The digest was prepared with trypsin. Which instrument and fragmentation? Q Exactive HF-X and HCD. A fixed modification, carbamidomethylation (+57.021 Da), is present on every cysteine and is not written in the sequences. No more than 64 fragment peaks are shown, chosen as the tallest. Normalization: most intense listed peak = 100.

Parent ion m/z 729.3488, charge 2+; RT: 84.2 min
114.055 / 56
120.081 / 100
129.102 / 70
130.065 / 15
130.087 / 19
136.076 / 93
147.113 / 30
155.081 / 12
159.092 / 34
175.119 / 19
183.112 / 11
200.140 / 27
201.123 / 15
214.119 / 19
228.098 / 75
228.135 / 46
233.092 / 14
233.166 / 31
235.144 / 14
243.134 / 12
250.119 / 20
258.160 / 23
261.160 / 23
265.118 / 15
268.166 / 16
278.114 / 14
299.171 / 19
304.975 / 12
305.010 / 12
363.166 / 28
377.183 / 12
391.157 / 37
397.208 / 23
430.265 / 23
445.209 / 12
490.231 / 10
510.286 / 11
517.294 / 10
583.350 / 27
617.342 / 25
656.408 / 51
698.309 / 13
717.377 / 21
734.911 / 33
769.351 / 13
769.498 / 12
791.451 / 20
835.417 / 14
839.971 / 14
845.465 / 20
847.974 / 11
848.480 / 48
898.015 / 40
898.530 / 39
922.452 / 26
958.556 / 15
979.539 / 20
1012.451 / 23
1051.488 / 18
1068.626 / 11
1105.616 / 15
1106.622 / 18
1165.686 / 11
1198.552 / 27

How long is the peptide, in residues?
Peptide length = 13 residues.

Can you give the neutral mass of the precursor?
1456.683 Da, calculated as (m/z − 1.00728) × 2.

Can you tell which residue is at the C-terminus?
Lysine [K].

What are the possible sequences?
* LNAFGWATMGDFK (confident)

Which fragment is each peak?
120.08,F immonium
129.10,y1-H2O
228.14,b2
159.09,W immonium
147.11,y1
200.14,a2
1012.45,y9
299.17,b3
130.09,y1-NH3
698.31,y6
769.35,y7

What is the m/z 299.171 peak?
What appears at m/z 299.171 is b3, namely the first 3 residues (LNA), charge 1+.